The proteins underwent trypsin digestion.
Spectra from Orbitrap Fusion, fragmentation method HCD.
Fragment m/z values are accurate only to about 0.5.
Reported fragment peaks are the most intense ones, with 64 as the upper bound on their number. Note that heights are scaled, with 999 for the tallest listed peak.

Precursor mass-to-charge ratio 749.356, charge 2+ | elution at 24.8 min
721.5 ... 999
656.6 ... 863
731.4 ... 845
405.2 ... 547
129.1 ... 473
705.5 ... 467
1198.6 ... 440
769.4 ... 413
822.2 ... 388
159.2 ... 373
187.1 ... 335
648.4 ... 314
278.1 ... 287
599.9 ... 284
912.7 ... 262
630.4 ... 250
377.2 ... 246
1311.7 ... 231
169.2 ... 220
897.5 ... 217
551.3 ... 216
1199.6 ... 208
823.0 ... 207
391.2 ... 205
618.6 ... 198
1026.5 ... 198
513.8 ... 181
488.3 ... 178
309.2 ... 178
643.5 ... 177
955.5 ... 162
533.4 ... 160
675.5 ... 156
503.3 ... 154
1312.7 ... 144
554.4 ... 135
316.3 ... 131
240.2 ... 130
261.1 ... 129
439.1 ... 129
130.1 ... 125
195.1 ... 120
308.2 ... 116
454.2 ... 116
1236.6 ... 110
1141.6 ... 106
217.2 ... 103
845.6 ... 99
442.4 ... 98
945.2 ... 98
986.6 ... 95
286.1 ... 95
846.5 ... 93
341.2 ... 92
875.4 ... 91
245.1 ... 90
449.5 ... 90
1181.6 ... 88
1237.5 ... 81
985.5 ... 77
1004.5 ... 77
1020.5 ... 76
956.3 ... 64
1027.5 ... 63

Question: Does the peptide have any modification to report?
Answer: No, nothing to report.

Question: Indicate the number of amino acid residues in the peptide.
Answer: Peptide length = 13 residues.

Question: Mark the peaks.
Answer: 278.1 y2+; 554.4 y4+; 769.4 y6+; 897.5 y7+; 449.5 y7++; 1026.5 y8+; 513.8 y8++; 1141.6 y9+; 1198.6 y10+; 599.9 y10++; 1311.7 y11+; 656.6 y11++; 187.1 b2+; 261.1 y2-NH3+; 1181.6 y10-NH3+; 169.2 b2-H2O+; 454.2 b5-H2O+; 159.2 a2+; 1027.5 y8+ M+1; 1199.6 y10+ M+1; 1312.7 y11+ M+1

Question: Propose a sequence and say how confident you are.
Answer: SVLGDEKSQFECR, 0.99